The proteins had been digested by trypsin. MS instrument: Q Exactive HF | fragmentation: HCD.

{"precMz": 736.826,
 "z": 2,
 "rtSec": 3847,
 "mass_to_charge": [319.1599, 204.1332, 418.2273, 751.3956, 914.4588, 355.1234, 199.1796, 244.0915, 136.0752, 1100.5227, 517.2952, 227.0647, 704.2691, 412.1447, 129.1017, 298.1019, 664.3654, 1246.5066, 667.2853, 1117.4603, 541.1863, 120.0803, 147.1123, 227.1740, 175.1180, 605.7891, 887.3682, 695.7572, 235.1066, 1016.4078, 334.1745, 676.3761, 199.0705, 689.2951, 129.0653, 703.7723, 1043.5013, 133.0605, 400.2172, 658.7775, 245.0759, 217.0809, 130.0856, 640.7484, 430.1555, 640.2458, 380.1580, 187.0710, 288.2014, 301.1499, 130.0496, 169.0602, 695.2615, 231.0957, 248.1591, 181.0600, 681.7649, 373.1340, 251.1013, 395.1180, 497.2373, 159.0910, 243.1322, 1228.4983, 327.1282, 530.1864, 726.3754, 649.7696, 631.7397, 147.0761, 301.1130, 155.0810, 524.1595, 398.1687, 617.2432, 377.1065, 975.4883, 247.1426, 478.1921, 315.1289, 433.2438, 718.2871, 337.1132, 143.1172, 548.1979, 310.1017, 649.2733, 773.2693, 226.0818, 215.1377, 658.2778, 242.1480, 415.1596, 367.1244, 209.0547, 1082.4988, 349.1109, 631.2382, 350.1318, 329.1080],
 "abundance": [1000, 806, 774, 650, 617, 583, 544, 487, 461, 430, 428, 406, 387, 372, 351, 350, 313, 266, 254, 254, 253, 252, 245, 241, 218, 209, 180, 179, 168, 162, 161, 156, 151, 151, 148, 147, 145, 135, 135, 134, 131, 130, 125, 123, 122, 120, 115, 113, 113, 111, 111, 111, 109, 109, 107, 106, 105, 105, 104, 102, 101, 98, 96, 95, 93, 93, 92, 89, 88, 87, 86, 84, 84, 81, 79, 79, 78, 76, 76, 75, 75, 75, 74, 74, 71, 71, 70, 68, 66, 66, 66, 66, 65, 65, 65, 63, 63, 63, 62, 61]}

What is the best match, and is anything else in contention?
EDQGEYSFVVDGK (0.99)

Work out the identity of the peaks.
319.1599: y3, 204.1332: y2, 418.2273: y4, 751.3956: y7, 914.4588: y8, 355.1234: b3-H2O, 244.0915: internal-DQ, 136.0752: Y immonium, 1100.5227: y10, 517.2952: y5, 227.0647: b2-H2O, 412.1447: b4-H2O, 129.1017: y1-H2O, 664.3654: y6, 541.1863: b5-H2O, 120.0803: F immonium, 147.1123: y1, 605.7891: y11-H2O^2+, 235.1066: internal-SF, 334.1745: internal-SFV, 1043.5013: y9, 400.2172: y4-H2O, 245.0759: b2, 217.0809: a2, 130.0856: y1-NH3, 430.1555: b4, 380.1580: internal-YSF-H2O, 187.0710: internal-GE, 301.1499: y3-H2O, 169.0602: internal-GE-H2O, 373.1340: b3, 251.1013: internal-YS, 497.2373: internal-YSFV, 301.1130: internal-DQG, 398.1687: internal-YSF, 247.1426: internal-FV, 478.1921: internal-QGEY, 315.1289: internal-QGE, 433.2438: internal-SFVV, 350.1318: internal-GEY